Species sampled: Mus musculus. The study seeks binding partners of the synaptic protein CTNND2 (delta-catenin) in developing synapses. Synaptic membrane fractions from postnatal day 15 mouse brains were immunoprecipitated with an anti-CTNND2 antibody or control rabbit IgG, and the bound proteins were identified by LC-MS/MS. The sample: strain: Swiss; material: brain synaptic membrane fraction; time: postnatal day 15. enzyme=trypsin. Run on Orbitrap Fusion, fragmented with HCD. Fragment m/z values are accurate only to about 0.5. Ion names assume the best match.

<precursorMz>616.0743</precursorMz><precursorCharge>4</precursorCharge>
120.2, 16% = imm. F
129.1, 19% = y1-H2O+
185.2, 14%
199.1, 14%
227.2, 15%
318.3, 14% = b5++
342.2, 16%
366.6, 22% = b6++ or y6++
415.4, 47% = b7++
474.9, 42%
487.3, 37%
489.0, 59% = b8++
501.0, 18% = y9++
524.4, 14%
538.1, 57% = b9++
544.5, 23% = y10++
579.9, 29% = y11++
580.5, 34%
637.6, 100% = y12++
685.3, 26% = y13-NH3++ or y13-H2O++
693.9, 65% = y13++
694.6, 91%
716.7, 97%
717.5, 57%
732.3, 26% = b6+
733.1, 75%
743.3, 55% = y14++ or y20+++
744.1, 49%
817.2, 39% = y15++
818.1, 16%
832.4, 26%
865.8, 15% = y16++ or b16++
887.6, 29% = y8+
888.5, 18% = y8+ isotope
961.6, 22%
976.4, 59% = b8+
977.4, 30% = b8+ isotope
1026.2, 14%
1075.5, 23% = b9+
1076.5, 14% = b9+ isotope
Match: SM[Oxidation]ERDPPFVLDASLGVISRVEK - 99%
Mods: oxidation on M2
Formula: C107H177N29O35S
Monoisotopic mass: 2460.2683 Da
Matched intensity: 56%
Backbone bonds with an ion: 10 of 21
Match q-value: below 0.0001
Protein match: Phosphatidylinositol-3,5-bisphosphate 3-phosphatase MTMR2 (Mtmr2, Q9Z2D1)
Protein's organism: Mus musculus
Neutral mass: 2460.268 Da
Order taken from the database: S1-D5, G15-K22